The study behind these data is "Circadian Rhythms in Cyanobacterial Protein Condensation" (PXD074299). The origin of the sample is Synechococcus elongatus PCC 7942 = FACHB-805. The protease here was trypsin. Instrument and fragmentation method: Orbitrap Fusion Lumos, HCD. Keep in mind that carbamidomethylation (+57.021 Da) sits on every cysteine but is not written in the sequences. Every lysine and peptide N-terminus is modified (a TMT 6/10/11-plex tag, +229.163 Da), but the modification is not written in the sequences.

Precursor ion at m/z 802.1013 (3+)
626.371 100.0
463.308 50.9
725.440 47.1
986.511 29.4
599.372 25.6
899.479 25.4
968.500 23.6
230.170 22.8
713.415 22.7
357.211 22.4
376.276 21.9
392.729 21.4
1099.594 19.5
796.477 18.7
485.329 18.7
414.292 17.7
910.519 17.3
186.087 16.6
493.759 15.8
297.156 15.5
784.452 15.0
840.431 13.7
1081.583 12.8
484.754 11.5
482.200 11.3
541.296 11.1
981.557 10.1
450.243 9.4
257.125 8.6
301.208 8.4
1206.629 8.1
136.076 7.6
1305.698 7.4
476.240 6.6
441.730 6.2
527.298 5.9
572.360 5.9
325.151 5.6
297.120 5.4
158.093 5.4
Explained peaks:
136.076  Imm-Y
158.093  internal-AN-CO
186.087  internal-AN
230.170  tag ion
257.125  internal-AAN
297.120  internal-N(-nh3)GAA
301.208  b1
325.151  internal-VN(-nh3)GA
376.276  y1
414.292  b2
463.308  y2
485.329  b3
599.372  b4
626.371  y3
713.415  b5
725.440  y4
784.452  b6
796.477  y5
899.479  b7
910.519  y6
968.500  b8-H2O
981.557  y7
986.511  b8
1081.583  b9-H2O
1099.594  b9
1206.629  y10
1305.698  y11
Suggested sequence: ALANNADSLVN(-nh3)GAANAVYSK, 70%
Measured neutral mass: 2403.282 Da